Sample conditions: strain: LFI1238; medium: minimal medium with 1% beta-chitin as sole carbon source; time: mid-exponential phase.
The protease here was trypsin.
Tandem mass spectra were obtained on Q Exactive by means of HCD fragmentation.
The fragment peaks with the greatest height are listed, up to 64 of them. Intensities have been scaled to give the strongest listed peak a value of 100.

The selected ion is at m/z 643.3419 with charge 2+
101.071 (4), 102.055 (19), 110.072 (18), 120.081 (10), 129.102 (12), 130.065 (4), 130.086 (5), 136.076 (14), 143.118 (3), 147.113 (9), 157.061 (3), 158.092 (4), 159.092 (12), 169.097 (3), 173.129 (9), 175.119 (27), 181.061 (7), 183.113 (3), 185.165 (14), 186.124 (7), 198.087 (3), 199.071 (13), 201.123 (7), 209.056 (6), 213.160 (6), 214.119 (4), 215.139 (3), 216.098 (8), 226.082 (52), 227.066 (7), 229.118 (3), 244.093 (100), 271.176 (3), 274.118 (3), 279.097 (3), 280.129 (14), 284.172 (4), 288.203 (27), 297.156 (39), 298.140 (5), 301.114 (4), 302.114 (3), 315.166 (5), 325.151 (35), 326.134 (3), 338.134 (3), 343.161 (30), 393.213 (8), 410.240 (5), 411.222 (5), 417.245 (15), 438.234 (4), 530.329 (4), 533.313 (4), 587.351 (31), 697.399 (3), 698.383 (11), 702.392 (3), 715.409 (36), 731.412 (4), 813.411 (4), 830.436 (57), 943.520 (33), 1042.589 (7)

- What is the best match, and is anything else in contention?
  1. ENVIDQGIEIR (99%)

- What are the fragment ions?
  101.07: imm(Q)
102.06: a1
158.09: y1-NH3
175.12: y1
185.17: int. VI-CO
186.12: int. NV-CO
201.12: int. ID-CO
213.16: int. VI
214.12: int. NV
216.10: a2
226.08: b2-H2O
227.07: b2-NH3
229.12: int. ID
244.09: b2
271.18: y2-NH3
288.20: y2
301.11: int. DQG
315.17: a3
325.15: b3-H2O
326.13: b3-NH3
343.16: b3
417.25: y3
438.23: b4-H2O
530.33: y4
587.35: y5
697.40: y6-H2O
698.38: y6-NH3
715.41: y6
813.41: y7-NH3
830.44: y7
943.52: y8
1042.59: y9

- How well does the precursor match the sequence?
  +1.5 ppm, based on a calculated m/z of 643.3410.